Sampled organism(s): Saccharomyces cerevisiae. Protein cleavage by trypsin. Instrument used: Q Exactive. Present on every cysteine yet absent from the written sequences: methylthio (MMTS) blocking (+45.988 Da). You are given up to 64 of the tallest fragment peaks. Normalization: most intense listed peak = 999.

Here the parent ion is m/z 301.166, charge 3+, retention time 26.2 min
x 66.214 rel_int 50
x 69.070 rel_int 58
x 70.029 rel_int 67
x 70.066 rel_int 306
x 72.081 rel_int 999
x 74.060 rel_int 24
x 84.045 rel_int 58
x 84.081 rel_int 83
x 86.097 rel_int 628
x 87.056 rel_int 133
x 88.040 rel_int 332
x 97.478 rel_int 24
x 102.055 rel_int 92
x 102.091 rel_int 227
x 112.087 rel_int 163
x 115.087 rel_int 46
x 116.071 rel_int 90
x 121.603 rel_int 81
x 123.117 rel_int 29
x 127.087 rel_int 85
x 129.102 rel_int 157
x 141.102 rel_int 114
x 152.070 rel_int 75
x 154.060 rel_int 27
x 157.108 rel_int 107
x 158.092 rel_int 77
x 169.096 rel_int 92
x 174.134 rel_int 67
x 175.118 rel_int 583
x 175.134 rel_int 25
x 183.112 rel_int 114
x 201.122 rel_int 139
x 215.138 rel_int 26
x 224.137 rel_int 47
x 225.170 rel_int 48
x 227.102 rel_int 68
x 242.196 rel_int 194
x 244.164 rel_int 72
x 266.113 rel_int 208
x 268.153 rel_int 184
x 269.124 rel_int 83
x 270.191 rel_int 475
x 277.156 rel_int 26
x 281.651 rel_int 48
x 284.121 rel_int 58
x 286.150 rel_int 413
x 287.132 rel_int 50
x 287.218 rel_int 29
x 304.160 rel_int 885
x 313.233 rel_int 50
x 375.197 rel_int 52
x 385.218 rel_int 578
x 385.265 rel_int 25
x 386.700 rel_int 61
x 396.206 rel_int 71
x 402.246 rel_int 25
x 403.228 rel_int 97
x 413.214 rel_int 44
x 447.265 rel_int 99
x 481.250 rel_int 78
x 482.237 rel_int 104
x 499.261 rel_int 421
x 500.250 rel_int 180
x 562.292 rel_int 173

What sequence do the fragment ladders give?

Precursor m/z 301.166 at 3+ works out to 900.476 Da neutral mass.

y ions: C-terminus first, starting mass water plus a proton (19.018):
y1 175.118: +156.100 = R
y2 304.160: +129.042 = E
y3 403.228: +99.068 = V
Last y ion to whole peptide (MH+): 498.26 = an unresolved gap

b series, read from the N-terminus, starting from a proton (1.007):
b2 270.191: +269.184 = a gap (could be L/I + R, in either order)
b3 385.218: +115.027 = D
b4 499.261: +114.043 = N
Remaining mass between the last b ion and MH+ - H2O: 384.21 = an unresolved gap

So far the sequence reads [269.184 Da]DNVER, with masses in place of the unread parts.

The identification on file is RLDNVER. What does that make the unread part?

269.184 Da is RL, whose residues add up to 269.185.
The whole peptide comes to 900.478 Da, against 900.476 measured.

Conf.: 98%
Peak labels: 72.081 Imm-V, 84.045 Imm-E-H2O, 86.097 Imm-L/I, 87.056 Imm-N, 88.040 Imm-D, 102.055 Imm-E, 112.087 Imm-R-NH3, 127.087 b2-NH3++, 157.108 y1-H2O, 158.092 y1-NH3, 175.118 y1, 242.196 a2, 270.191 b2, 286.150 y2-H2O, 287.132 y2-NH3, 304.160 y2, 385.218 b3, 403.228 y3, 481.250 b4-H2O, 482.237 b4-NH3, 499.261 b4